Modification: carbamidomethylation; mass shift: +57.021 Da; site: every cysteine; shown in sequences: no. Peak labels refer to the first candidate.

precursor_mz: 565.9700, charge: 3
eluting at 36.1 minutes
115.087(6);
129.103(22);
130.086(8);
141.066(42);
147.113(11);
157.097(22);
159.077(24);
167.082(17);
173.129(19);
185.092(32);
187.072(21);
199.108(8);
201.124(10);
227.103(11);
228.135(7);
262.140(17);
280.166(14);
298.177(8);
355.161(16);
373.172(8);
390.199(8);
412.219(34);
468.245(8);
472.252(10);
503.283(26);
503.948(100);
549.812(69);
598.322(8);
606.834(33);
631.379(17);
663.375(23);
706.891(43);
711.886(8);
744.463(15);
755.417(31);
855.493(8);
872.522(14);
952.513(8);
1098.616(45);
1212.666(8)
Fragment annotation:
| m/z | ion |
|---|---|
| 503.283 | y4 |
| 631.379 | y5 +K |
| 744.463 | y6 +L |
| 872.522 | y7 +Q |
| 1098.616 | y9 +PE |
| 549.812 | y9^2 |
| 1212.666 | y10 +N |
| 606.834 | y10^2 |
| 663.375 | y11^2 +L |
| 706.891 | y12^2 +S |
| 755.417 | y13^2 +P |
| 503.948 | y13^3 |
| 187.072 | b2 +AD |
| 855.493 | y7-NH3 |
| 598.322 | y10-NH3^2 |
| 159.077 | a2 |
| 157.097 | int. PS-CO |
| 167.082 | int. PS-H2O |
| 173.129 | int. SL-CO |
| 185.092 | int. PS |
| 199.108 | int. PE-CO |
| 201.124 | int. SL |
| 227.103 | int. PE |
| 228.135 | int. LN |
| 280.166 | int. PSL-H2O |
| 298.177 | int. PSL |
| 355.161 | int. PEQ |
| 412.219 | int. PSLN |
| 468.245 | int. PEQL |
Call: ADPSLNPEQLKKLQD
Probability correct: 0.98
Elemental formula: C73H122N20O26; Calculated monoisotopic mass: 1694.8839 Da; Precursor mass error: +2.5 ppm; Matched intensity: 82%; Bonds covered: 9 of 14; Species: Homo sapiens; Order not fixed by the main ion series: A1-D2, P7-E8, K12-D15

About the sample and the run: Species sampled: Homo sapiens. MS/MS fragmentation: HCD.